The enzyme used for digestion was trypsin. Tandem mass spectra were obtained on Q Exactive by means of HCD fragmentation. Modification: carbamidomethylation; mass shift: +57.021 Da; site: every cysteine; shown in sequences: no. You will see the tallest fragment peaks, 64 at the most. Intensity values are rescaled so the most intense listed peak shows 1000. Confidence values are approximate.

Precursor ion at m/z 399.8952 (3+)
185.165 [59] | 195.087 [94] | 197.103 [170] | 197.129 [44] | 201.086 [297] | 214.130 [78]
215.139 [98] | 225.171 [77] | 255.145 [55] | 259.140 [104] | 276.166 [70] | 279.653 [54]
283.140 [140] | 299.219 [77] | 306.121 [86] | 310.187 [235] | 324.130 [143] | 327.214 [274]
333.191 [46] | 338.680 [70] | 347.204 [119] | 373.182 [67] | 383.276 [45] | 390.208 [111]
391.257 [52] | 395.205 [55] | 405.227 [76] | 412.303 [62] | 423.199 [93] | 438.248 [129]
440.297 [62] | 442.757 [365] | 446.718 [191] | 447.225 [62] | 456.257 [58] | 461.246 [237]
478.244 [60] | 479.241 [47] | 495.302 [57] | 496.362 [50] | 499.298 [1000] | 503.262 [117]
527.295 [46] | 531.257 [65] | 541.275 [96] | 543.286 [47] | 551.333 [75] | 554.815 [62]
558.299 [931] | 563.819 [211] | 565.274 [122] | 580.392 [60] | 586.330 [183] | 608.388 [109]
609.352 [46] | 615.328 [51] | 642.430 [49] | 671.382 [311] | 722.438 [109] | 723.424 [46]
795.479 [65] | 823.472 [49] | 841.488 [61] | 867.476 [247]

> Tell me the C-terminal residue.
Arginine, written R.

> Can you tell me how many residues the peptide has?
11 residues long.

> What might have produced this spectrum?
AELGRLPANTR (confident, 99%)

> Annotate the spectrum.
b2 (201.09), internal-GR (214.13), b5-H2O 2+ (255.15), y2-NH3 (259.14), y2 (276.17), y5 2+ (279.65), internal-PAN (283.14), internal-LGR (327.21), y3-NH3 (373.18), y3 (390.21), internal-LGRL (440.30), y8 2+ (442.76), internal-ELGR (456.26), y4 (461.25), y9 2+ (499.30), b5 (527.30), y5-NH3 (541.28), y10-H2O 2+ (554.82), y5 (558.30), y10 2+ (563.82), y6 (671.38), y8-NH3 (867.48)
Probable second peptide in the scan: KAEAMVSMATR (3+), giving y3 (347.20), y4 (478.24), b5 (531.26), y5 (565.27)